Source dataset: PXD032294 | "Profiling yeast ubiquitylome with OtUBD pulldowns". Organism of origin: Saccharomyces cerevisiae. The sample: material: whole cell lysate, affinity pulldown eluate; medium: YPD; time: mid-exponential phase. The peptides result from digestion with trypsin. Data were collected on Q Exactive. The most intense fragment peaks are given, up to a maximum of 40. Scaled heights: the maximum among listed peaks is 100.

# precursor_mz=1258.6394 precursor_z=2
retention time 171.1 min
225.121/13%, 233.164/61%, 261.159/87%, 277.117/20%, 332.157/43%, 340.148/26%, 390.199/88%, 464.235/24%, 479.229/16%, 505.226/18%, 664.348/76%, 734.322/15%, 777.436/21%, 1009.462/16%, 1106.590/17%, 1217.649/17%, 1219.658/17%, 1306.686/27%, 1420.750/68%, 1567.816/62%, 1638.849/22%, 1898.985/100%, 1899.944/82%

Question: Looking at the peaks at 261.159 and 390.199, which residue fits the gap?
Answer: Measured gap 129.040 versus residue mass 129.043: a match to glutamate (E).

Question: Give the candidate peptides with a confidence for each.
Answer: LFELDPYAFNSLTDLISLSETK
How sure: confident, 99%

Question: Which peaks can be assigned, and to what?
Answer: 1898.99 (y17) | 390.20 (b3) | 261.16 (b2) | 664.35 (y6) | 1420.75 (y13) | 1567.82 (y14) | 233.16 (a2) | 332.16 (int. PYA) | 1306.69 (y12) | 464.24 (y4) | 1638.85 (y15) | 777.44 (y7) | 277.12 (int. FE) | 505.23 (int. FELD) | 1106.59 (y10) | 1219.66 (y11) | 479.23 (int. PYAF)

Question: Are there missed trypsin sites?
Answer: None present.

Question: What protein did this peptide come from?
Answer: E3 ubiquitin-protein ligase TOM1 (TOM1, Q03280), residues 318 to 339.

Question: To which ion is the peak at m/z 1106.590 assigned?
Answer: m/z 1106.590 is due to y10, that is, the last 10 residues (TDLISLSETK), charge 1+.